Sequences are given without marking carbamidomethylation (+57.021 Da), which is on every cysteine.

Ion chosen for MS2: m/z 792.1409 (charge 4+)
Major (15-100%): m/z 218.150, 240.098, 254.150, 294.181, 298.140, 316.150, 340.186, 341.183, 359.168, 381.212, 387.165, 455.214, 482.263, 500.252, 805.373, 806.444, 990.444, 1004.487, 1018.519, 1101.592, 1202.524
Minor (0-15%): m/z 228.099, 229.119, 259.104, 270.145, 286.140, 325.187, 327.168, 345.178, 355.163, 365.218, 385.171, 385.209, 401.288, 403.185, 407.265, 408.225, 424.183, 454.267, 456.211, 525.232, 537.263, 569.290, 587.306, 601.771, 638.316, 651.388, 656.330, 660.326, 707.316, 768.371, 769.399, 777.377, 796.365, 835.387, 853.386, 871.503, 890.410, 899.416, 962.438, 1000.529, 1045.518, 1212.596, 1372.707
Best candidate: LSASLDSISNGIPLEDFGHGHPDPNLTYAK
Match confidence: highly likely
Mods: none
Elemental formula: C140H213N37O47
Bond coverage: 11 of 29
Measured neutral mass: 3164.534 Da
Order taken from the database: L1-D6, S7-G11, P13-L14, E15-D16, F17-H19, G20-H21, P22-D23, P24-L26, A29-K30
Peak annotations:
218.15,y(2)
381.21,y(3)
482.26,y(4)
806.44,y(7)
1018.52,y(9)
1212.60,y(11)
777.38,y(14)²⁺
899.42,y(16)²⁺
1004.49,y(18)²⁺
587.31,b(6)
1045.52,b(11)
1000.53,y(9)-H2O
768.37,y(14)-H2O²⁺
890.41,y(16)-H2O²⁺
254.15,b(3)-H2O
341.18,b(4)-H2O
454.27,b(5)-H2O
569.29,b(6)-H2O
656.33,b(7)-H2O
769.40,b(8)-H2O
259.10,SNG internal
298.14,SLD-H2O internal
316.15,SLD internal
325.19,PNL internal
340.19,PLE internal
403.19,SLDS internal
424.18,PDPN internal
455.21,PLED internal
638.32,PDPNLT internal

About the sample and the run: Digestion was done with trypsin. These are HCD spectra.